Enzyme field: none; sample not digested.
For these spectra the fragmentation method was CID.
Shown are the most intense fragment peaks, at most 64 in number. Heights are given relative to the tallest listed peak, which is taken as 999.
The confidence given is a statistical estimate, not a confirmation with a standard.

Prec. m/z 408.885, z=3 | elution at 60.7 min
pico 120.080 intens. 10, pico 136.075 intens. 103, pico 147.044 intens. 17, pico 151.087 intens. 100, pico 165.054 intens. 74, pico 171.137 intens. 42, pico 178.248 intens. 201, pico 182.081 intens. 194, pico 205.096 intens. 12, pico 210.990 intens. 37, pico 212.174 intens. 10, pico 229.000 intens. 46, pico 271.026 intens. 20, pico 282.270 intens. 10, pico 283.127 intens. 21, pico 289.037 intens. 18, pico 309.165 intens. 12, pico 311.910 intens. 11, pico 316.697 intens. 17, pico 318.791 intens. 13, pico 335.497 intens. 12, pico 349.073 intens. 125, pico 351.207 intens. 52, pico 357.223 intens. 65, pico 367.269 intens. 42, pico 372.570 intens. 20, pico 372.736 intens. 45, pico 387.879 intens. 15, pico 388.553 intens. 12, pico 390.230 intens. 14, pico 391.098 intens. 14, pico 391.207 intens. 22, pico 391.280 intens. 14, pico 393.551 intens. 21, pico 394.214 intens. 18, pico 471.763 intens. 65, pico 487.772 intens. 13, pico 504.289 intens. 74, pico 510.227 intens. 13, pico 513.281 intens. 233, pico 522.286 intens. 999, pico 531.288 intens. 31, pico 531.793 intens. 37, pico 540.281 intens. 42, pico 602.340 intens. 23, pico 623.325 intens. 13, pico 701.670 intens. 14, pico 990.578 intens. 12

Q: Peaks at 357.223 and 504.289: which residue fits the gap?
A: Measured gap 147.066 versus residue mass 147.068: a match to phenylalanine (F).

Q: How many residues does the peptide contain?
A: Residue count: 9.

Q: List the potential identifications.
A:
#1 RSLFKFYTY (99%)

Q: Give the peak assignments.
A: 120.080 (imm F); 136.075 (imm Y); 182.081 (y_1); 283.127 (y_2); 316.697 (b_5^2); 357.223 (b_3); 390.230 (b_6^2); 471.763 (b_7^2); 504.289 (b_4); 513.281 (b_8-H2O^2); 522.286 (b_8^2); 540.281 (internal KFYT)

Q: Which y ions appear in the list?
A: y1 and y2.

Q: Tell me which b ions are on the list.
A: b3, b4, b5, b6, b7 and b8.

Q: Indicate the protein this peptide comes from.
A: E3 ubiquitin-protein ligase RNF139 (RNF139, Q8WU17), residues 74 to 82.